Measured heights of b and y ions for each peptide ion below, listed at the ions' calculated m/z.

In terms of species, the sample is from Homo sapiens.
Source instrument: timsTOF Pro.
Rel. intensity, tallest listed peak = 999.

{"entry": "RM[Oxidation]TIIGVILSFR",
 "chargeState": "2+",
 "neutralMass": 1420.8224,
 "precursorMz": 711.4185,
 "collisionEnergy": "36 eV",
 "mz_values": [409.2194,518.2755,631.3596,635.3875,688.3810,734.4559,787.4495,791.4774,900.5335,904.5615,1013.6176,1017.6455,1118.6932,1247.7180],
 "intensity_values": [159,999,951,317,919,333,491,555,761,650,190,380,539,317],
 "assignment": ["y3","b4","b5","y5","b6","y6","b7","y7","b8","y8","b9","y9","y10","b11"]}

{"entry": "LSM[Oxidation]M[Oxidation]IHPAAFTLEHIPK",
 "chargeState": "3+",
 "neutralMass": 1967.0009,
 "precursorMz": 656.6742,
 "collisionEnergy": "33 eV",
 "mz_values": [244.1656,348.1588,357.2496,495.1942,608.2783,612.3428,616.7938,623.3511,673.3358,680.8723,745.3372,806.3865,810.9319,837.4829,884.4496,911.4550,913.4270,927.9657,984.4641,1055.5884,1131.5326,1223.6783,1232.5802],
 "intensity_values": [743,801,999,441,593,593,139,662,476,859,569,418,825,116,500,314,325,546,314,546,627,267,627],
 "assignment": ["y2","b3","y3","b4","b5","y11^2","b11^2","y5","b12^2","y12^2","b6","b14^2","y14^2","y7","y15^2","b16^2","b8","y16^2","b9","y9","b10","y11","b11"]}

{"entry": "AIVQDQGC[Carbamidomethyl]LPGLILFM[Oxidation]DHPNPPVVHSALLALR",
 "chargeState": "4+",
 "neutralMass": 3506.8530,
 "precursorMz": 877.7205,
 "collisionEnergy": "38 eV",
 "mz_values": [284.1969,288.2030,359.2401,412.2554,440.7718,472.3242,490.3060,527.2824,539.8402,585.4083,588.3666,636.8929,655.3409,656.4454,712.3624,742.4408,743.4774,810.9703,872.3931,880.5363,979.6047,985.4772,1015.5356,1072.0776,1128.6198,1139.5514,1213.6725,1215.6008,1252.6354,1262.1989,1272.7787,1314.6693,1318.7408],
 "intensity_values": [746,376,493,575,643,513,335,609,383,75,999,493,609,150,150,315,417,301,75,424,253,678,630,274,397,356,445,500,602,493,534,417,329],
 "assignment": ["b3","y2","y3","b4","y8^2","y4","y9^2","b5","y10^2","y5","y11^2","y12^2","b6","y6","b7","y14^2","y7","y15^2","b8","y8","y9","b9","y18^2","y19^2","y20^2","b11","y22^2","b22^2","b12","y23^2","y12","b24^2","y24^2"]}

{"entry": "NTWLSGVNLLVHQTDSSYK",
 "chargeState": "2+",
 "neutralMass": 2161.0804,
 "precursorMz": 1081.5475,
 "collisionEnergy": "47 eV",
 "mz_values": [216.0979,310.1761,402.1772,484.2402,515.2612,599.2672,602.2933,659.3148,700.3148,758.3832,828.3734,872.4261,965.4323,985.5101,1064.5007,1098.5942,1177.5848,1197.6626,1290.6688,1404.7118,1560.8016,1647.8336],
 "intensity_values": [999,715,810,515,915,452,526,252,326,473,284,515,463,946,526,210,852,242,452,116,242,242],
 "assignment": ["b2","y2","b3","y4","b4","y5","b5","b6","y6","b7","y7","b8","y8","b9","y9","b10","y10","b11","y11","y12","y14","y15"]}

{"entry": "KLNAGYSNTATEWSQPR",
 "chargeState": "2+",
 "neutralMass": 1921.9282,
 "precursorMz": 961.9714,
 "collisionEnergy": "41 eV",
 "mz_values": [272.1717,427.2664,484.2878,487.2623,647.3511,673.3416,802.3842,903.4319,1075.5167,1250.6012,1276.5917,1439.6550],
 "intensity_values": [802,971,746,661,872,703,366,999,366,549,591,577],
 "assignment": ["y2","b4","b5","y4","b6","y5","y6","y7","y9","b12","y11","y12"]}

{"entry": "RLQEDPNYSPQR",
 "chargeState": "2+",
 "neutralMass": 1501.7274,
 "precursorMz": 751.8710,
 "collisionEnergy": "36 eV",
 "mz_values": [400.2303,487.2623,527.2936,642.3206,650.3256,739.3734,764.3686,853.4163,861.4213,976.4483,1103.5116,1105.4908],
 "intensity_values": [397,343,907,686,76,999,214,92,549,290,450,359],
 "assignment": ["y3","y4","b4","b5","y5","b6","y6","b7","y7","y8","b9","y9"]}

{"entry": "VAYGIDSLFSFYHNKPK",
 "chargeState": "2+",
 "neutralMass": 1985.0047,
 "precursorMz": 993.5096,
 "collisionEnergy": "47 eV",
 "mz_values": [244.1656,334.1761,372.2605,391.1976,486.3035,504.2816,619.3086,623.3624,706.3406,786.4257,819.4247,933.4941,966.4931,1020.5261,1167.5946,1280.6786,1367.7107,1482.7375],
 "intensity_values": [250,656,354,999,677,395,572,427,593,759,677,333,531,562,343,395,385,250],
 "assignment": ["y2","b3","y3","b4","y4","b5","b6","y5","b7","y6","b8","y7","b9","y8","y9","y10","y11","y12"]}

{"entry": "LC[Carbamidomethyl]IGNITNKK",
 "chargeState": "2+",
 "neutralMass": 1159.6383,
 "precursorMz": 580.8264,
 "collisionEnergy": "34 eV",
 "mz_values": [274.1220,275.2078,389.2507,490.2984,603.3824,717.4254,774.4468,887.5309,1047.5615],
 "intensity_values": [799,623,505,494,999,317,588,811,435],
 "assignment": ["b2","y2","y3","y4","y5","y6","y7","y8","y9"]}

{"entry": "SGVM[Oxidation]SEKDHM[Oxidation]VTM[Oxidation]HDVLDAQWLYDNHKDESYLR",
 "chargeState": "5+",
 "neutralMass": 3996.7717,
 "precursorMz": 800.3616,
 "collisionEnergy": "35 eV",
 "mz_values": [244.1292,391.1646,494.2137,538.2984,567.7313,581.2860,607.2392,617.2656,638.7994,667.3409,720.3311,735.3342,741.3071,776.8732,782.3679,809.8365,850.3611,867.3500,869.9128,910.4629,916.8842,933.9421,987.4200,1026.9741,1030.9397,1047.5217,1066.4583,1083.5161,1130.4875,1190.5638,1233.5238],
 "intensity_values": [154,410,333,314,659,525,288,365,64,474,999,147,384,512,64,160,378,282,743,423,77,307,160,634,186,173,532,275,269,487,301],
 "assignment": ["b3","b4","b9^2","y4","b10^2","y9^2","b6","b11^2","y10^2","y5","y11^2","b7","b13^2","y12^2","y6","b14^2","b8","b15^2","y13^2","y7","b16^2","y14^2","b9","y16^2","b18^2","y8","b19^2","y17^2","b20^2","y19^2","b11"]}

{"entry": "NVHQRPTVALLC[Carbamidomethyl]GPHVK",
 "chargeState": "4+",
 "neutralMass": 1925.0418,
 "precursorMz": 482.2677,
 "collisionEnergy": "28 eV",
 "mz_values": [349.1761,351.1775,366.6986,383.2401,417.2225,466.7567,480.2929,502.2752,537.3143,547.3130,558.8173,697.3450,724.4138,788.4431,810.4291,833.4377,923.5131,932.5061,994.5502,1003.5432,1194.6664],
 "intensity_values": [315,326,255,146,209,198,381,999,736,106,329,298,129,106,31,163,106,172,152,160,57],
 "assignment": ["y6^2","b3","b6^2","y3","b7^2","b8^2","y4","b9^2","y5","y10^2","b10^2","y6","y13^2","y14^2","y7","b7","y8","b8","y9","b9","y11"]}

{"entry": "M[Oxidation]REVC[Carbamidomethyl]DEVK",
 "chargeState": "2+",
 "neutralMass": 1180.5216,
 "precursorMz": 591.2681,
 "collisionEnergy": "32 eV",
 "mz_values": [246.1812,375.2238,433.1864,532.2548,650.2814,692.2855,749.3498,807.3124,878.3924,936.3550,1035.4233],
 "intensity_values": [90,585,234,684,297,225,414,999,234,864,657],
 "assignment": ["y2","y3","b3","b4","y5","b5","y6","b6","y7","b7","b8"]}

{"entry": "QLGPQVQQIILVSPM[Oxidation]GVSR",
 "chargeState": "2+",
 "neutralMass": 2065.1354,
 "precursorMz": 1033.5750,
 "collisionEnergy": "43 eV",
 "mz_values": [242.1499,262.1510,396.2242,418.2408,524.2827,565.2762,623.3511,662.3290,749.3610,751.4097,848.4294,879.4683,961.5135,992.5524,1074.5975,1105.6365,1187.6816,1218.7205,1315.7402,1317.7889,1404.8209,1443.7988,1542.8672],
 "intensity_values": [379,194,155,220,297,116,271,594,999,280,280,185,456,250,228,168,228,185,159,289,146,99,233],
 "assignment": ["b2","y2","b4","y4","b5","y5","b6","y6","y7","b7","y8","b8","y9","b9","y10","b10","y11","b11","y12","b12","b13","y13","y14"]}

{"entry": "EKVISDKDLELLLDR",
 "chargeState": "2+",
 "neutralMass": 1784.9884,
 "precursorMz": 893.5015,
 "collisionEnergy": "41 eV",
 "mz_values": [258.1448,357.2133,403.2299,470.2973,516.3140,629.3981,672.3563,758.4407,871.5247,915.4782,986.5517,1114.6466,1316.7056],
 "intensity_values": [292,270,393,999,152,303,236,337,135,225,56,135,123],
 "assignment": ["b2","b3","y3","b4","y4","y5","b6","y6","y7","b8","y8","y9","y11"]}

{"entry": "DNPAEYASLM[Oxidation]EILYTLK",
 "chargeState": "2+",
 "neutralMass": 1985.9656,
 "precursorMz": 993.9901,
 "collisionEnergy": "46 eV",
 "mz_values": [230.0771,260.1969,327.1299,361.2445,398.1670,524.3079,527.2096,637.3920,690.2729,750.4760,761.3101,848.3421,879.5186,961.4261,1026.5540,1108.4615,1139.6381,1226.6700,1297.7072,1660.8502],
 "intensity_values": [449,394,431,596,431,403,999,541,293,632,257,431,394,440,513,495,431,385,92,229],
 "assignment": ["b2","y2","b3","y3","b4","y4","b5","y5","b6","y6","b7","b8","y7","b9","y8","b10","y9","y10","y11","y14"]}